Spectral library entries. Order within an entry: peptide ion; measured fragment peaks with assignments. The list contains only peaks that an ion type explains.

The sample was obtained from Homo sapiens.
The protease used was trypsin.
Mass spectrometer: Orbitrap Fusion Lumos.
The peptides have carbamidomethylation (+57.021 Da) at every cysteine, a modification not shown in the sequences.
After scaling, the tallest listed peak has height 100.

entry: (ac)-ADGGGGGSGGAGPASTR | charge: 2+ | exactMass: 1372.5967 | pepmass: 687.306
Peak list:
175.117,40 <y1>
229.082,24 <b2>
286.102,35 <b3>
343.122,34 <b4>
363.198,22 <y3>
382.134,24 <b5-H2O>
400.146,24 <b5>
457.168,28 <b6>
531.287,34 <y5>
588.311,100 <y6>
659.346,25 <y7>
716.366,57 <y8>
773.392,92 <y9>
860.419,41 <y10>
917.444,46 <y11>
974.460,52 <y12>
1088.517,24 <y14>
$$$$
Probability correct: 0.99